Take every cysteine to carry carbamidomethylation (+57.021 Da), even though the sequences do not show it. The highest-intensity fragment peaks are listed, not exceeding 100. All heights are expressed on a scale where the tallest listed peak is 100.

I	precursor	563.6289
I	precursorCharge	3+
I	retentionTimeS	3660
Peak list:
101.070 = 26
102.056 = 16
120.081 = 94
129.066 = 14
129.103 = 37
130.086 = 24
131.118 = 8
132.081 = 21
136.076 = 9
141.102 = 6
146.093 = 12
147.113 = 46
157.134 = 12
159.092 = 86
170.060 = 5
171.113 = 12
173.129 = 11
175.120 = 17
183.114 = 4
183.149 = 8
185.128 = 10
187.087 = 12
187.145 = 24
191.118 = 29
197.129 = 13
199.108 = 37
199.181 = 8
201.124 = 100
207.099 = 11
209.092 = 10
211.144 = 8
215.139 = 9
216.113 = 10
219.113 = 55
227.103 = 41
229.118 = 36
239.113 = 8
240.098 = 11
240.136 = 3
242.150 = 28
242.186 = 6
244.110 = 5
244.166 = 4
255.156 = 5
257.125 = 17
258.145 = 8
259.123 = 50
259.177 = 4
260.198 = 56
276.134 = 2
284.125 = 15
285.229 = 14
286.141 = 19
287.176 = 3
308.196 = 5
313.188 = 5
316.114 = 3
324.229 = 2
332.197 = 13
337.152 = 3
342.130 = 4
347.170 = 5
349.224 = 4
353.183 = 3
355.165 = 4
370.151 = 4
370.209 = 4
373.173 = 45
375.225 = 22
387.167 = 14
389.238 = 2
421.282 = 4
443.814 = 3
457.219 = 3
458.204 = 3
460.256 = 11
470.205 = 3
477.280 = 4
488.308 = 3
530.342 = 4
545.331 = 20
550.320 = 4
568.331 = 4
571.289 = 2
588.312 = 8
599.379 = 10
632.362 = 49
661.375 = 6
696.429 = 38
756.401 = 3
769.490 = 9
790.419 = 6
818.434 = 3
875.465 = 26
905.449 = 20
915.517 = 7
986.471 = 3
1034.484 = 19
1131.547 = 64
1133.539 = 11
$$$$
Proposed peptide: FAIQQPEGWSGIDIK
Assignment confidence: very high
Mods: none; Elemental formula: C78H117N19O23; Share of listed intensity explained: 46%; Protein: Uncharacterized protein (HMPREF9195_00888, A0AA87NR89); Residues the ladder does not order: F1-A2, P6-E7
Matched peaks: immonium Q (101.070); immonium E (102.056); immonium F (120.081); y1-H2O (129.103); y1-NH3 (130.086); y1 (147.113); immonium W (159.092); a2 (191.118); b2 (219.113); SGI-H2O internal (240.136); y2-H2O (242.186); SGI internal (258.145); y2 (260.198); PEG internal (284.125); GID internal (286.141); AIQ internal (313.188); b3 (332.197); QPE-H2O internal (337.152); QPE internal (355.165); IQQ internal (370.209); SGID internal (373.173); y3 (375.225); b4 (460.256); PEGW internal (470.205); y4 (488.308); y5 (545.331); b5-NH3 (571.289); b5 (588.312); y6 (632.362); y7 (818.434); y8 (875.465)

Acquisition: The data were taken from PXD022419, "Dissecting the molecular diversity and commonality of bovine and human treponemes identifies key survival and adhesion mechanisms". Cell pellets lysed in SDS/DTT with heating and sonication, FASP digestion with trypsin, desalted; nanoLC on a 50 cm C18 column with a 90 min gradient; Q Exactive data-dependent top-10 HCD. Experimental condition: material: cell pellet. Digestion enzyme: trypsin. Spectrometer: Q Exactive.